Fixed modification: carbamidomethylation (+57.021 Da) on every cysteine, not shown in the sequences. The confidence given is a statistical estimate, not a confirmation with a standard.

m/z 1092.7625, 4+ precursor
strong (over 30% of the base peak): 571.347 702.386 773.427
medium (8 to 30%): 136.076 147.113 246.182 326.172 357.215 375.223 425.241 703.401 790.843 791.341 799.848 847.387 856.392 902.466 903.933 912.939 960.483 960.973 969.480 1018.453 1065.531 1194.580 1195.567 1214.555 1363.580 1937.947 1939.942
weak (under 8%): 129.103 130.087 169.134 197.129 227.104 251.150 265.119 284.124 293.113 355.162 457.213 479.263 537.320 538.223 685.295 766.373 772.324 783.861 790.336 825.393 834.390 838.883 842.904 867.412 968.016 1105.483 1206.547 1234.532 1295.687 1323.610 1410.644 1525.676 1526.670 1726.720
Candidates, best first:
1. HVEGTECLQASQCTLLIPEGAGGSFSIDSEEYEAMPVEVK (fairly confident)
Intensity explained: 58%
Protein match: Acylglycerol kinase, mitochondrial (AGK, Q53H12)
Protein positions: 359-398
Species: Homo sapiens
Precursor neutral mass: 4367.021 Da
Fragment matches: y1 +K 147.113 | y2 +V 246.182 | y3 +E 375.223 | y5 +PV 571.347 | y6 +M 702.386 | y7 +A 773.427 | y8 +E 902.466 | y9 +Y 1065.531 | y10 +E 1194.580 | y11 +E 1323.610 | y12 +S 1410.644 | y13 +D 1525.676 | y23++ 1214.555 | y1-H2O 129.103 | y1-NH3 130.087 | y3-H2O 357.215 | PV-CO internal 169.134 | PV internal 197.129 | PE internal 227.104 | EY-CO internal 265.119 | PEG internal 284.124 | EY internal 293.113 | PVE internal 326.172 | PEGA internal 355.162 | PVEV internal 425.241 | MPVE internal 457.213 | imm. Y 136.076 | y13 isotope 1526.670

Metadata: Sample source (organism): Homo sapiens. Fragmentation = HCD.